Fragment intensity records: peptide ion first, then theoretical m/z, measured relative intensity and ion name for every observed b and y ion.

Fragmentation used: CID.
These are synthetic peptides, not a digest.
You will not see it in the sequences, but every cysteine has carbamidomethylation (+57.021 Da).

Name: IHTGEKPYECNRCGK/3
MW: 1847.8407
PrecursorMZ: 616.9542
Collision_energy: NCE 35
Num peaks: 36
204.134 1 y2
205.113 1 b4^2+
251.150 19 b2
269.635 1 b5^2+
352.198 3 b3
364.165 1 y3
382.208 1 b7^2+
397.673 2 y6^2+
409.219 1 b4
462.195 1 y7^2+
463.740 1 b8^2+
520.266 1 y4
528.261 1 b9^2+
538.262 2 b5
543.726 1 y8^2+
592.253 3 y9^2+
608.277 4 b10^2+
634.309 1 y5
656.300 8 y10^2+
665.298 1 b11^2+
666.357 1 b6
720.822 2 y11^2+
749.332 29 y12^2+
763.410 1 b7
794.340 2 y6
799.856 100 y13^2+
823.364 1 b13^2+
851.875 3 b14^2+
868.386 1 y14^2+
923.382 1 y7
926.473 1 b8
1055.516 1 b9
1086.446 1 y8
1183.498 2 y9
1215.546 1 b10
1485.690 1 b12

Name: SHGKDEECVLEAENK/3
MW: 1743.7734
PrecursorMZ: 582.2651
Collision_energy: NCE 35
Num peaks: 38
205.611 1 b4^2+
225.098 18 b2
261.156 19 y2
263.124 1 b5^2+
282.120 2 b3
327.646 1 b6^2+
352.185 4 y6^2+
390.198 4 y3
392.167 9 b7^2+
410.215 2 b4
461.235 33 y4
472.182 23 b8^2+
481.734 5 y8^2+
521.717 38 b9^2+
525.242 6 b5
578.259 1 b10^2+
590.278 30 y5
610.777 1 y10^2+
642.780 17 b11^2+
654.284 7 b6
668.290 2 y11^2+
678.298 14 b12^2+
703.362 86 y6
732.338 3 y12^2+
742.820 29 b13^2+
760.849 100 y13^2+
783.327 12 b7
802.430 20 y7
829.378 1 y14^2+
943.357 6 b8
962.461 8 y8
1042.426 6 b9
1091.504 1 y9
1155.510 2 b10
1220.546 1 y10
1284.552 1 b11
1335.573 1 y11
1355.590 1 b12

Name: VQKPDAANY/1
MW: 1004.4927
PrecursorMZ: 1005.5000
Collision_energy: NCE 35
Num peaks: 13
296.124 1 y2
356.229 2 b3
367.161 1 y3
438.198 1 y4
453.282 1 b4
553.225 1 y5
568.309 16 b5
639.346 17 b6
650.278 100 y6
710.383 29 b7
778.373 66 y7
824.426 26 b8
906.432 1 y8

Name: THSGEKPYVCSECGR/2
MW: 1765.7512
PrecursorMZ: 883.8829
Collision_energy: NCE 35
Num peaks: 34
326.146 3 b3
369.182 1 b7^2+
383.167 1 b4
392.171 4 y3
434.176 1 y7^2+
450.714 1 b8^2+
500.248 1 b9^2+
512.210 15 b5
521.214 1 y4
564.234 1 y9^2+
580.264 1 b10^2+
608.246 4 y5
628.282 1 y10^2+
640.305 16 b6
692.803 2 y11^2+
721.314 4 y12^2+
737.358 1 b7
764.830 24 y13^2+
768.276 14 y6
768.316 14 b13^2+
833.359 5 y14^2+
867.345 8 y7
900.421 2 b8
999.489 7 b9
1030.408 3 y8
1127.461 100 y9
1159.520 2 b10
1246.552 1 b11
1255.556 17 y10
1375.595 2 b12
1384.598 3 y11
1441.620 10 y12
1528.652 10 y13
1592.647 1 b14

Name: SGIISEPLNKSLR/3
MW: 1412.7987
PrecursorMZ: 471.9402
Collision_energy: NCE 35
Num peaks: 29
145.061 1 b2
175.119 1 y1
188.121 1 y3^2+
252.169 1 y4^2+
258.145 11 b3
288.203 1 y2
309.190 1 y5^2+
365.732 1 y6^2+
371.229 7 b4
375.235 1 y3
414.259 3 y7^2+
458.261 2 b5
478.780 1 y8^2+
503.330 1 y4
520.293 1 b10^2+
522.296 53 y9^2+
563.809 1 b11^2+
578.838 100 y10^2+
587.304 1 b6
617.373 1 y5
620.351 1 b12^2+
635.380 6 y11^2+
663.891 2 y12^2+
684.356 1 b7
730.457 1 y6
797.440 1 b8
827.510 1 y7
911.483 1 b9
956.552 1 y8

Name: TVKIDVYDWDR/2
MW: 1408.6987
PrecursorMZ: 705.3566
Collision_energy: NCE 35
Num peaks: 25
201.123 1 b2
279.168 1 b5^2+
290.146 1 y2
329.218 4 b3
410.234 1 b7^2+
427.196 1 y6^2+
442.302 19 b4
476.225 21 y3
484.709 1 y7^2+
541.251 1 y8^2+
557.329 8 b5
591.252 11 y4
605.299 100 y9^2+
618.301 2 b10^2+
654.833 4 y10^2+
656.398 10 b6
754.315 21 y5
819.461 2 b7
853.384 17 y6
934.488 12 b8
968.411 59 y7
1081.495 44 y8
1120.567 1 b9
1209.590 10 y9
1235.594 6 b10